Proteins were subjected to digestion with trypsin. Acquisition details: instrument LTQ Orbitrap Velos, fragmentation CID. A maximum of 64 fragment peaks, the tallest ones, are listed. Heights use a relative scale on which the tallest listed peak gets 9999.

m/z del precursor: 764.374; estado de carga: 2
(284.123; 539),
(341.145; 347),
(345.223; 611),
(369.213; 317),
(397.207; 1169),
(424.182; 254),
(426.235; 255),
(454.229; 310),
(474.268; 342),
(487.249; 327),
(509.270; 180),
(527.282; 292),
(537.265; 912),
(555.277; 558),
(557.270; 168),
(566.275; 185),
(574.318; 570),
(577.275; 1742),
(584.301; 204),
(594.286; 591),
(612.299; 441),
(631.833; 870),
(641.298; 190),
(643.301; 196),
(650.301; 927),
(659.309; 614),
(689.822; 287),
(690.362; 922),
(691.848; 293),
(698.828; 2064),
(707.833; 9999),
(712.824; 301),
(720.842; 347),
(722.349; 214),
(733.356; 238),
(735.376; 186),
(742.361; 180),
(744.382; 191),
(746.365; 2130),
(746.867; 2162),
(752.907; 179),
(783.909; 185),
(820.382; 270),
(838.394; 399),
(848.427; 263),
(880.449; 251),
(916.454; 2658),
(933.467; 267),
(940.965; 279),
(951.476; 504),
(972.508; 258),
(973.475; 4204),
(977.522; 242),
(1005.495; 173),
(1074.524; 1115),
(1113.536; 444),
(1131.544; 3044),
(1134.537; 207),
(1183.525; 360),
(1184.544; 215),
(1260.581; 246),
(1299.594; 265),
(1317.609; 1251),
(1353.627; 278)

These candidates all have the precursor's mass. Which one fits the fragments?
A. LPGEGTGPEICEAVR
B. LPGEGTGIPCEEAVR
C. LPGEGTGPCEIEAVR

Choose A, LPGEGTGPEICEAVR.

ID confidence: almost certain, 99%
Fragment annotation:
mz,ion
284.123,int PGE
341.145,int PGEG
345.223,y3
369.213,a4
397.207,b4
426.235,a5
454.229,b5
474.268,y4
527.282,a6
537.265,b6-H2O
555.277,b6
557.270,y11-H2O++
566.275,y11++
577.275,y5
584.301,a7
594.286,b7-H2O
612.299,b7
650.301,y13-H2O++
659.309,y13++
690.362,y6
698.828,y14-H2O++
707.833,y14++
820.382,b9-H2O
838.394,b9
916.454,y8
933.467,b10-H2O
951.476,b10
973.475,y9
1074.524,y10
1113.536,y11-H2O
1131.544,y11
1183.525,b12
1260.581,y12
1299.594,y13-H2O
1317.609,y13
1353.627,b14